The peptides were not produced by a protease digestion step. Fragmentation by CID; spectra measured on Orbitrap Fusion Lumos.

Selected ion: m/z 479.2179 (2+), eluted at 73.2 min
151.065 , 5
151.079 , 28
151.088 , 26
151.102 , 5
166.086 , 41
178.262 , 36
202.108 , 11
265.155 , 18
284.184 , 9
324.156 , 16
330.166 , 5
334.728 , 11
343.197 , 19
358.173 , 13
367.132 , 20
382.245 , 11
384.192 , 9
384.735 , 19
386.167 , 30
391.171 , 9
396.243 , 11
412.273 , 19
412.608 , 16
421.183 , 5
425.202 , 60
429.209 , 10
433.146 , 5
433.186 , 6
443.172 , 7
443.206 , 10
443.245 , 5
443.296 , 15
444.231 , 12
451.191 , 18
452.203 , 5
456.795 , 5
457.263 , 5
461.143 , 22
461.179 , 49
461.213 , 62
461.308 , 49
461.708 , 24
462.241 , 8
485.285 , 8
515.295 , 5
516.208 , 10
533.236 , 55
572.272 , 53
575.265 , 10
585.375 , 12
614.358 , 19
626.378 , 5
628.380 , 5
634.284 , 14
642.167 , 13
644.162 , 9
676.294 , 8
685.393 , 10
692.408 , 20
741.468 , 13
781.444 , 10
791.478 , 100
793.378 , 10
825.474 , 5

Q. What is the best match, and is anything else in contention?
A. DGNVFTTGF - 0.95

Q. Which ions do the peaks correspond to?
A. 166.086 (y(1)); 324.156 (y(3)); 358.173 (a(4)); 386.167 (b(4)); 425.202 (y(4)); 516.208 (b(5)-NH3); 533.236 (b(5)); 572.272 (y(5)); 634.284 (b(6))
Another precursor seems to contribute: SELLIHVF (2+), giving 265.155 (y(2)); 330.166 (b(3)); 515.295 (y(4)); 628.380 (y(5)); 741.468 (y(6))